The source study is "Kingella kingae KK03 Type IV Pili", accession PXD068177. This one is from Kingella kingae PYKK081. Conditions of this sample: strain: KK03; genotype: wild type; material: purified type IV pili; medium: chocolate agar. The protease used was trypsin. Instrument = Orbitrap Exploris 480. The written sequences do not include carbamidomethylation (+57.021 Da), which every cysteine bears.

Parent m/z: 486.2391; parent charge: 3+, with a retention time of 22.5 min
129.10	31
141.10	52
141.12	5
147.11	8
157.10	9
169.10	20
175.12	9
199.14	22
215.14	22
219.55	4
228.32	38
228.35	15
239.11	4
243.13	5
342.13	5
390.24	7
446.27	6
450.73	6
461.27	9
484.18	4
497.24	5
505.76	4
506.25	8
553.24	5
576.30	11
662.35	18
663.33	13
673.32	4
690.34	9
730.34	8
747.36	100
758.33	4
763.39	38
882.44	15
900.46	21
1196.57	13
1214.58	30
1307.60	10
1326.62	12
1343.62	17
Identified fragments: 763.39 y7, 1214.58 y11, 215.14 a2, 900.46 y8, 662.35 y6, 1343.62 y12, 882.44 y8-H2O, 1196.57 y11-H2O, 175.12 y1, 506.25 y9-NH3^2, 446.27 y4, 450.73 y8^2, 243.13 b2, 505.76 y9-H2O^2
ID: IEGEQHTSEATVR (confidence 99%)
PTMs: none; Elemental formula: C59H97N19O24; Calculated monoisotopic mass: 1455.6954 Da; Mass error: +0.1 ppm; Intensity explained: 34%; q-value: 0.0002